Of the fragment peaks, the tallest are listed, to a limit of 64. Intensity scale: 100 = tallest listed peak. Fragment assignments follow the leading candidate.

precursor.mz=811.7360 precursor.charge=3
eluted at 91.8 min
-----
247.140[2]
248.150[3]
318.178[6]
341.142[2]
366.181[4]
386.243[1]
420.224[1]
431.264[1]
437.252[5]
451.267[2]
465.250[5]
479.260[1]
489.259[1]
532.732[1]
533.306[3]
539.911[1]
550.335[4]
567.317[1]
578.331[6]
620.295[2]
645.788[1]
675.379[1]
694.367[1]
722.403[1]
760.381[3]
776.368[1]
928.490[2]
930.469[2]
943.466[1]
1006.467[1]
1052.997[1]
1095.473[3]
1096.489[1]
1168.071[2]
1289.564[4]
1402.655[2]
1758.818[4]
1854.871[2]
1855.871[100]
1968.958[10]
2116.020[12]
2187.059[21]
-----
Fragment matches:
ion	m/z
y7	776.368
y10	1095.473
y12	1289.564
y13	1402.655
y17	1758.818
y18	1855.871
y19	1968.958
y20	2116.020
y21	2187.059
b2	247.140
b3	318.178
b4	465.250
b5	578.331
b6	675.379
a4	437.252
a5	550.335
int. PGAD	341.142
int. FAF	366.181
int. FAFI	479.260
Ranked matches:
  VFAFIPGADLIGHGFDAAAEQMR [0.90]
Mods: none; Formula: C111H165N29O31S; Calculated mass: 2432.1947 Da; Intensity explained: 84%; Bonds covered: 9 of 22; Precursor neutral mass: 2432.186 Da; Order not fixed by the main ion series: V1-F2, G7-L10, G12-H13, G14-D16, A17-R23

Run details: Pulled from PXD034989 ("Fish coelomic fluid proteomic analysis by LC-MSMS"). The sample was digested using trypsin. Instrument for these spectra: timsTOF Pro.